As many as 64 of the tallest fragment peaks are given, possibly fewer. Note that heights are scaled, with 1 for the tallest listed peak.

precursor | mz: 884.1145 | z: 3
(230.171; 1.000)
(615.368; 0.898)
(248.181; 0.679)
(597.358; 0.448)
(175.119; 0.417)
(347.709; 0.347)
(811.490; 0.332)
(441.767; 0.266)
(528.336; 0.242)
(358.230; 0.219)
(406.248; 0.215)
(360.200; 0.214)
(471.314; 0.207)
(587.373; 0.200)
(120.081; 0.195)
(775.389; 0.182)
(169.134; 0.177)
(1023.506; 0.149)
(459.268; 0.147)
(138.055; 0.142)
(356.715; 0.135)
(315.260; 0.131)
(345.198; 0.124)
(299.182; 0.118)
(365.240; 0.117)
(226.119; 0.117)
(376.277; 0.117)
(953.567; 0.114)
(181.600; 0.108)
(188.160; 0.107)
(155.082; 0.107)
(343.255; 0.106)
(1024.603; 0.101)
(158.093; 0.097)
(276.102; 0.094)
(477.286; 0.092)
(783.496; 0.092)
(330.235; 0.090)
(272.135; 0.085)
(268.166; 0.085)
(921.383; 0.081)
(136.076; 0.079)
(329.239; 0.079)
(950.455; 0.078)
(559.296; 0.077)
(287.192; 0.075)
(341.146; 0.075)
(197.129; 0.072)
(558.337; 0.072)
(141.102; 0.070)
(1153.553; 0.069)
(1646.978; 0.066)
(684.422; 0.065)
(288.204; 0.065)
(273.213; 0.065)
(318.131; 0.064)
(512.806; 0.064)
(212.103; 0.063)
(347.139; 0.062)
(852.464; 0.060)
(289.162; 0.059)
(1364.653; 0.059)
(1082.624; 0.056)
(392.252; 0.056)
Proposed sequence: [+229.1629]-GALGSPVAAAGAAM[+15.9949]QETFGC[+57.0215]VVANR
Probability: 0.99
Calculated monoisotopic mass: 2649.3206 Da
Error: +0.4 ppm
Intensity explained: 59%
Bonds covered: 15 of 24
Organism: Rattus norvegicus
Order not fixed by the main ion series: P6-V7, G11-E16, T17-F18, G19-C20
Marked peaks:
* 175.119 = y1
* 289.162 = y2
* 360.200 = y3
* 459.268 = y4
* 558.337 = y5
* 775.389 = y7
* 1023.506 = y9
* 287.192 = b1
* 358.230 = b2
* 471.314 = b3
* 528.336 = b4
* 615.368 = b5
* 811.490 = b7
* 953.567 = b9
* 1024.603 = b10
* 158.093 = y1-NH3
* 272.135 = y2-NH3
* 597.358 = b5-H2O
* 330.235 = a2
* 587.373 = a5
* 783.496 = a7
* 169.134 = internal PV-CO
* 197.129 = internal PV
* 268.166 = internal PVA
* 276.102 = internal M[+15.9949]Q
* 347.139 = internal AM[+15.9949]Q
* 120.081 = imm F
* 230.171 = cleaved tag

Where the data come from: The biological material was derived from Rattus norvegicus. The sample: material: whole brain. Digest: trypsin. Fragmentation by HCD; spectra measured on Orbitrap Fusion.